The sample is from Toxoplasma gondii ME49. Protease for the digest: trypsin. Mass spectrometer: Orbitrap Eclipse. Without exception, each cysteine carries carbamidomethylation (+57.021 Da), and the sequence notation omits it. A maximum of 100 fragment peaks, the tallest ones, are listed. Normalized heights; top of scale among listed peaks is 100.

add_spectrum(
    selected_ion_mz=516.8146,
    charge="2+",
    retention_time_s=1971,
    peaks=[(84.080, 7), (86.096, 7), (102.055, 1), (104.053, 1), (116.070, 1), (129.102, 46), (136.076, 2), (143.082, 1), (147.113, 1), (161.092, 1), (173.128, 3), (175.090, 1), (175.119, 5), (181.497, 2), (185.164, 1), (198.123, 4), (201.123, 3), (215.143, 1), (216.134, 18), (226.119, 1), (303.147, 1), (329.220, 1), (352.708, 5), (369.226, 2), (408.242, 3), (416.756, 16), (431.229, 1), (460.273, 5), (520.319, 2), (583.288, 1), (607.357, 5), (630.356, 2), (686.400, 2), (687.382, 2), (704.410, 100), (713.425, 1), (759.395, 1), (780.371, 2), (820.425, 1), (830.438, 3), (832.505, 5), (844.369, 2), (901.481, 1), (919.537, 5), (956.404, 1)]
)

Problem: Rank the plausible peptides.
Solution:
#1 LSKPSFVVR - 99%

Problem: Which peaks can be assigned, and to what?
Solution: 84.080 [K-17 immonium]; 86.096 [L/I immonium]; 173.128 [a2]; 175.119 [y1]; 198.123 [internal SK-18]; 201.123 [b2]; 216.134 [internal SK]; 329.220 [b3]; 352.708 [y6^2+]; 408.242 [y7-17^2+]; 416.756 [y7^2+]; 431.229 [internal PSFV]; 460.273 [y8^2+]; 520.319 [y4]; 607.357 [y5]; 686.400 [y6-18]; 687.382 [y6-17]; 704.410 [y6]; 832.505 [y7]; 919.537 [y8]

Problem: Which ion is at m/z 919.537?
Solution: The signal at m/z 919.537 corresponds to y8, namely the last 8 residues (SKPSFVVR), charge 1+.

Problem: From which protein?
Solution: RNA recognition motif-containing protein (TGME49_236540, S8EZK4), residues 47 to 55.